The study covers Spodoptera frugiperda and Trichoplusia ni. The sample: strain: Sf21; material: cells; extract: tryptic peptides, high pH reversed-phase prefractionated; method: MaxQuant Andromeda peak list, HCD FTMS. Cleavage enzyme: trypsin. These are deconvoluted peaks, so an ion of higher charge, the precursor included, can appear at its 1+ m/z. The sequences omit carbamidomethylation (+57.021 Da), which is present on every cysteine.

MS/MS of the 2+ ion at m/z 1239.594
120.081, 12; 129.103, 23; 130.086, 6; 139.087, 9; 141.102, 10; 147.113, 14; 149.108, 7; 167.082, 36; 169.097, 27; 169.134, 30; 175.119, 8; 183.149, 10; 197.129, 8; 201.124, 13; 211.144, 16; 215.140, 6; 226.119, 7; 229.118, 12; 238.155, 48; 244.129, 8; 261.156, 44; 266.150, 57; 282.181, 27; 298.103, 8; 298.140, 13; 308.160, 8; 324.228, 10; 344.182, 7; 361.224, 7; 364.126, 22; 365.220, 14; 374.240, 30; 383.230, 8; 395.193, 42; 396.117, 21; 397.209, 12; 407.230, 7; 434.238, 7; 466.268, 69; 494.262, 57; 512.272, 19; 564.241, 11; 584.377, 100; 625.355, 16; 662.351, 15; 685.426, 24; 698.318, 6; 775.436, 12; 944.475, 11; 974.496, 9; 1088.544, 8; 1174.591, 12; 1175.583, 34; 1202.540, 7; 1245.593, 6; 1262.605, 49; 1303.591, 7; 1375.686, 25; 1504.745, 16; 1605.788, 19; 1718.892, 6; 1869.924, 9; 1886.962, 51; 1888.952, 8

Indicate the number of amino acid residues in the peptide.
Its length is 22 residues.

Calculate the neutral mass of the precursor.
From (m/z − 1.00728) × 2 we get 2477.173 Da.

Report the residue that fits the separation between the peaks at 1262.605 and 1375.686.
It works out to 113.081, which fits leucine or isoleucine (L/I) (residue mass 113.084).

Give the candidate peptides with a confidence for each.
DIS[Phospho]PVPALTELSSNCETPLLNK (confident, 99%)

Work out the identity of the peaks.
584.377: y5
494.262: b5-H3PO4
1886.962: y17
1262.605: y11
261.156: y2
395.193: b4-H3PO4
1175.583: y10
169.134: int. PV-CO
374.240: y3
282.181: int. PAL
169.097: int. PA
1375.686: y12
685.426: y6
129.103: y1-H2O
364.126: int. S[Phospho]PV
396.117: b3
1605.788: y14
512.272: int. PALTE
625.355: int. PALTEL
1504.745: y13
211.144: int. PL
662.351: b7-H3PO4
147.113: y1
365.220: int. PVPA
201.124: a2
298.140: b3-H3PO4
775.436: b8-H3PO4
229.118: b2
183.149: int. PL-CO
141.102: int. PA-CO
324.228: int. PLL
1869.924: y17-NH3
974.496: y8
197.129: int. PV
383.230: int. PALT
1088.544: y9
244.129: y2-NH3
344.182: int. LTE
1245.593: y11-NH3
130.086: y1-NH3
215.140: int. LT

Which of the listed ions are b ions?
b2 and b3.

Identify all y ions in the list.
y1, y2, y3, y5, y6, y8, y9, y10, y11, y12, y13, y14 and y17.

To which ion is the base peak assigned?
At m/z 584.377 the ion is y5, which denotes the last 5 residues (PLLNK), charge 1+.